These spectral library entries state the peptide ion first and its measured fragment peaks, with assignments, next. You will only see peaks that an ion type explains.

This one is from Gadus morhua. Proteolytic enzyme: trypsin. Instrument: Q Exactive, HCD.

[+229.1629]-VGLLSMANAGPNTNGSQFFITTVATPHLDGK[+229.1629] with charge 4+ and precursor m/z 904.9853
110.072=13% = H immonium
120.081=17% = F immonium
155.081=5% = int GP
186.087=7% = int AN
212.103=13% = int PN
216.098=8% = int NT
230.170=27% = cleaved tag
235.119=15% = int PH
269.124=6% = int GPN
273.119=5% = int TNG
295.142=4% = int FF
301.243=5% = a1
313.150=9% = int PNT
329.238=11% = b1
370.172=5% = int GPNT
376.275=11% = y1
386.260=10% = b2
399.737=16% = y5²⁺
433.297=51% = y2
448.263=16% = y6²⁺
463.230=5% = int PHLD
471.349=6% = a3
499.344=26% = b3
548.324=30% = y3
584.433=4% = a4
612.428=35% = b4
661.408=30% = y4
681.450=24% = b5-H2O
684.888=10% = y11²⁺
699.460=52% = b5
741.432=5% = y12²⁺
798.467=18% = y5
802.505=9% = a6
812.490=11% = b6-H2O
830.501=36% = b6
895.520=100% = y6
901.538=38% = b7
987.587=6% = a8
996.568=19% = y7
1015.581=44% = b8
1058.623=6% = a9
1067.604=36% = y8
1086.618=35% = b9
1126.612=10% = b10-NH3
1143.639=34% = b10
1166.672=12% = y9
1267.720=11% = y10
1368.768=22% = y11
1481.849=8% = y12
1628.922=5% = y13
Confidence: 99%

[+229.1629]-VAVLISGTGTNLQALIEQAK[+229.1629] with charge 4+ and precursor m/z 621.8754
159.076=3% = int GT
200.103=4% = int QA
230.170=29% = cleaved tag
242.150=3% = int LQ
243.134=3% = int IE
313.186=5% = int LQA
329.238=7% = b1
376.275=62% = y1
400.275=21% = b2
447.312=48% = y2
471.349=5% = a3
499.344=65% = b3
558.344=14% = y3-NH3
575.371=34% = y3
584.433=3% = a4
612.428=100% = b4
686.403=9% = y4-H2O
704.414=40% = y4
725.512=33% = b5
812.544=13% = b6
817.497=22% = y5
869.566=3% = b7
930.582=10% = y6
970.615=3% = b8
1001.618=10% = y7
1129.677=5% = y8
Confidence: 99%

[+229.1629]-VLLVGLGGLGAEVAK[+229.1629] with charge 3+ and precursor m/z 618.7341
143.118=7% = int GL-CO
171.113=10% = int GL
201.087=7% = int AE
228.135=11% = int GLG
230.170=40% = cleaved tag
258.109=8% = int GAE
285.156=6% = int GLGG
329.239=12% = b1
376.276=61% = y1
442.323=22% = b2
447.313=100% = y2
546.382=55% = y3
555.407=42% = b3
654.476=38% = b4
657.414=6% = y4-H2O
675.425=30% = y4
711.497=85% = b5
746.462=13% = y5
796.586=5% = a6
803.483=31% = y6
824.582=21% = b6
881.603=17% = b7
938.625=76% = b8
1051.708=4% = b9
1108.730=4% = b10
Confidence: 99%